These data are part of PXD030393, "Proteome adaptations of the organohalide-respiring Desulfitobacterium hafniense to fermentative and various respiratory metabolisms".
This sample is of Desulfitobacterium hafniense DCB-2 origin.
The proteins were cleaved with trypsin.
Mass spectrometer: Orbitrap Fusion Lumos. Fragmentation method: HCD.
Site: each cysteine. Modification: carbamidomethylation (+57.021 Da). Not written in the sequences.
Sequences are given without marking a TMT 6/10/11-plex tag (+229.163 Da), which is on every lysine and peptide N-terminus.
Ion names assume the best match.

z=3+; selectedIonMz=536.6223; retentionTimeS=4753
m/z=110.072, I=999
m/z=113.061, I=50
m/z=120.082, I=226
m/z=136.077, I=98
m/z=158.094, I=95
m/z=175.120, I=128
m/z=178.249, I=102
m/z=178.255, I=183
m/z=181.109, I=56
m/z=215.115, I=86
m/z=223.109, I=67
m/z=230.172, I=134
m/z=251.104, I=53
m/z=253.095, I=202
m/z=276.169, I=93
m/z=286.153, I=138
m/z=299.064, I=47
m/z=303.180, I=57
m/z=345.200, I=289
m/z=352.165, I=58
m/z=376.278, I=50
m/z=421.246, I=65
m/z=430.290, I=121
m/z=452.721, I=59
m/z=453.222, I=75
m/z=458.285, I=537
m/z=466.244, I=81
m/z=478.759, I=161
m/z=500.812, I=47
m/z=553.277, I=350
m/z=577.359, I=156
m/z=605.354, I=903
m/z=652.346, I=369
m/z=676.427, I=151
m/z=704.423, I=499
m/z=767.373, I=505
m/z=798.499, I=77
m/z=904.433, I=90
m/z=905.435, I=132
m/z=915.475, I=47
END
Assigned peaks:
  110.072 imm(H)
  605.354 b3
  458.285 b2
  767.373 y7
  704.423 b4
  652.346 y6
  553.277 y5
  345.200 b1
  120.082 imm(F)
  253.095 HD internal
  478.759 b6²⁺
  577.359 a3
  676.427 a4
  286.153 y3-NH3
  230.172 cleaved tag
  175.120 y1
  430.290 a2
  136.077 imm(Y)
  158.094 y1-NH3
  904.433 y8
  215.115 y2-NH3
  466.244 y4
  223.109 SY-CO internal
  421.246 b5²⁺
  452.721 y8²⁺
  352.165 VHD internal
  303.180 y3
  251.104 SY internal
Leading candidate: DIFVHDVSYAGR
Assignment confidence: almost certain, 99%
Precursor mass error: +9.0 ppm
Cleavages seen: 10 of 11
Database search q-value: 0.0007
Protein match: Peptidase M24 (Dhaf_4587, B8FWU0)
Residues: 156-167
Taxon: Desulfitobacterium hafniense